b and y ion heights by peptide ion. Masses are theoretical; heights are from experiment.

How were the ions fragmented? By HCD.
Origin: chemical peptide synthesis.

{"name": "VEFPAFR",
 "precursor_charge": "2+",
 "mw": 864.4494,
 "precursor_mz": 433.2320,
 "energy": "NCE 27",
 "moz": [175.1190, 229.1183, 245.6423, 319.1765, 322.1874, 376.1867, 393.2245, 490.2773, 637.3456, 766.3882],
 "height": [5, 74, 24, 19, 2, 3, 8, 91, 100, 26],
 "ann": ["y1", "b2", "y4^2+", "y5^2+", "y2", "b3", "y3", "y4", "y5", "y6"]}

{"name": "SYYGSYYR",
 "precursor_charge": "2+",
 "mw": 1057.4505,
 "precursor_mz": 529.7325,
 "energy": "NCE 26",
 "moz": [175.1190, 251.1026, 338.1823, 404.6848, 414.1660, 501.2456, 588.2776, 645.2991, 808.3624],
 "height": [5, 24, 2, 8, 1, 6, 10, 55, 100],
 "ann": ["y1", "b2", "y2", "y6^2+", "b3", "y3", "y4", "y5", "y6"]}

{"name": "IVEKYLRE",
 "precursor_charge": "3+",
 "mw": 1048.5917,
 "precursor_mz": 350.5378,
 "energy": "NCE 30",
 "moz": [148.0604, 213.1598, 290.6581, 304.1616, 354.7056, 417.2456, 419.2269, 468.7611, 580.3090, 708.4039, 837.4465],
 "height": [2, 3, 1, 17, 24, 37, 10, 14, 100, 64, 26],
 "ann": ["y1", "b2", "y4^2+", "y2", "y5^2+", "y3", "y6^2+", "y7^2+", "y4", "y5", "y6"]}

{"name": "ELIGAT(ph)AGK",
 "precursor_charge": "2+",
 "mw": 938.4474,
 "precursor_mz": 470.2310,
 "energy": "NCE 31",
 "moz": [147.1128, 204.1343, 243.1339, 275.1714, 349.1677, 356.2180, 456.1854, 527.2225, 584.2440, 697.3280, 810.4121],
 "height": [12, 13, 41, 25, 12, 1, 3, 4, 100, 36, 2],
 "ann": ["y1", "y2", "b2", "y3", "y7^2+", "b3", "y4", "y5", "y6", "y7", "y8"]}

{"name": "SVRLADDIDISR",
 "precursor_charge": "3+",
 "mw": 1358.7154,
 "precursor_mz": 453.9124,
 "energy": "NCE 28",
 "moz": [175.1190, 187.1077, 245.6346, 262.1510, 302.1767, 321.6821, 343.2088, 375.2350, 379.1956, 456.2929, 490.2620, 527.3300, 587.3148, 603.3461, 642.3569, 718.3730, 757.3839, 833.4000, 870.4680, 985.4949],
 "height": [6, 3, 1, 18, 2, 2, 4, 33, 8, 2, 100, 6, 6, 6, 9, 2, 77, 1, 2, 4],
 "ann": ["y1", "b2", "y4^2+", "y2", "y5^2+", "b6^2+", "b3", "y3", "b7^2+", "b4", "y4", "b5", "y10^2+", "y5", "b6", "y6", "b7", "y7", "b8", "b9"]}

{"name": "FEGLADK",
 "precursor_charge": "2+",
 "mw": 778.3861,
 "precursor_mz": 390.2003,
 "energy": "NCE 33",
 "moz": [147.1128, 262.1397, 277.1183, 333.1768, 334.1397, 446.2609, 503.2824, 632.3250],
 "height": [65, 96, 22, 82, 12, 13, 100, 44],
 "ann": ["y1", "y2", "b2", "y3", "b3", "y4", "y5", "y6"]}

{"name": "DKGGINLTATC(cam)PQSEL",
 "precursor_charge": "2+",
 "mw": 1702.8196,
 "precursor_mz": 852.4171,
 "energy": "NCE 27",
 "moz": [132.1019, 244.1292, 261.1445, 301.1506, 348.1765, 358.1721, 471.2562, 476.2351, 486.2614, 566.2768, 573.2878, 585.2991, 614.8032, 678.8325, 698.3832, 722.3484, 733.3185, 799.4308, 870.4680, 905.4033, 971.5156, 1006.4510, 1131.5463, 1356.6576, 1443.6897],
 "height": [3, 6, 4, 1, 10, 2, 12, 4, 2, 3, 100, 9, 2, 6, 30, 14, 22, 21, 20, 7, 21, 9, 62, 11, 3],
 "ann": ["y1", "b2", "y2", "b3", "y3", "b4", "b5", "y4", "b10^2+", "b11^2+", "y5", "b6", "b12^2+", "b13^2+", "b7", "b14^2+", "y6", "b8", "b9", "y8", "b10", "y9", "b11", "b13", "b14"]}

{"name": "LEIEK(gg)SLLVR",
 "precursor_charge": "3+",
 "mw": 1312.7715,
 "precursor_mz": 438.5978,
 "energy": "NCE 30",
 "moz": [175.1190, 194.1394, 243.1339, 274.1874, 356.2180, 387.2714, 415.2664, 479.7876, 485.2606, 500.3555, 536.3297, 587.3875, 727.3985, 814.4305, 829.5254, 958.5680],
 "height": [31, 2, 92, 36, 8, 100, 19, 11, 14, 43, 14, 80, 1, 3, 22, 17],
 "ann": ["y1", "y3^2+", "b2", "y2", "b3", "y3", "y6^2+", "y7^2+", "b4", "y4", "y8^2+", "y5", "b5", "b6", "y6", "y7"]}

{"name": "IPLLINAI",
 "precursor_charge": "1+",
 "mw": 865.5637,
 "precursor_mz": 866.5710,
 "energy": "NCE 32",
 "moz": [211.1441, 317.1819, 324.2282, 430.2660, 437.3122, 550.3963, 664.4392, 735.4763, 753.4869],
 "height": [42, 3, 100, 1, 60, 11, 7, 7, 5],
 "ann": ["b2", "y3", "b3", "y4", "b4", "b5", "b6", "b7", "y7"]}

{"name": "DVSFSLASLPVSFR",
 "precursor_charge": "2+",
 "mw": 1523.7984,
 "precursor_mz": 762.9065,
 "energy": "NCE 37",
 "moz": [175.1190, 215.1026, 302.1347, 322.1874, 409.2194, 449.2031, 536.2351, 605.3406, 649.3192, 718.4246, 805.4567, 876.4938, 989.5778, 1076.6099, 1223.6783, 1310.7103],
 "height": [24, 47, 27, 7, 13, 6, 4, 100, 1, 26, 77, 92, 33, 51, 10, 10],
 "ann": ["y1", "b2", "b3", "y2", "y3", "b4", "b5", "y5", "b6", "y6", "y7", "y8", "y9", "y10", "y11", "y12"]}

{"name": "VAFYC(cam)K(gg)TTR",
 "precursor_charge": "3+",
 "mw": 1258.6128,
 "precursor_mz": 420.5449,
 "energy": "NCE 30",
 "moz": [171.1128, 175.1190, 276.1666, 310.1797, 318.1812, 377.2143, 390.1951, 471.7267, 545.2609, 580.7795, 619.3522, 779.3829, 942.4462, 1089.5146],
 "height": [26, 14, 16, 2, 5, 39, 21, 39, 14, 4, 44, 100, 55, 2],
 "ann": ["b2", "y1", "y2", "y4^2+", "b3", "y3", "y5^2+", "y6^2+", "y7^2+", "y8^2+", "y4", "y5", "y6", "y7"]}

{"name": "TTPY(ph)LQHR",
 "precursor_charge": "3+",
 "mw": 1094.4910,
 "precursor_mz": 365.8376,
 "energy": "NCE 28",
 "moz": [156.5926, 175.1190, 203.1026, 312.1779, 398.6787, 440.2365, 447.2051, 553.3205, 796.3502],
 "height": [1, 20, 18, 23, 9, 17, 100, 36, 35],
 "ann": ["y2^2+", "y1", "b2", "y2", "y5^2+", "y3", "y6^2+", "y4", "y5"]}

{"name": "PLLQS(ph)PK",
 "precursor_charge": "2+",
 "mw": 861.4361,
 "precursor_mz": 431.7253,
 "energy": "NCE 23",
 "moz": [147.1128, 211.1441, 244.1656, 324.2282, 411.1639, 539.2225, 652.3066, 765.3906],
 "height": [8, 47, 37, 10, 10, 7, 100, 55],
 "ann": ["y1", "b2", "y2", "b3", "y3", "y4", "y5", "y6"]}

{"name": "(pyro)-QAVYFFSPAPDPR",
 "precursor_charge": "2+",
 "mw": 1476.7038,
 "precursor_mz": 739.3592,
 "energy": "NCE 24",
 "moz": [272.1717, 282.1448, 445.2082, 484.2514, 517.2587, 555.2885, 592.2766, 598.7904, 652.3413, 739.3734, 826.3770, 886.4418, 1033.5101, 1196.5735],
 "height": [29, 3, 44, 8, 2, 2, 37, 2, 38, 100, 5, 31, 11, 1],
 "ann": ["y2", "b3", "b4", "y4", "y9^2+", "y5", "b5", "y10^2+", "y6", "y7", "b7", "y8", "y9", "y10"]}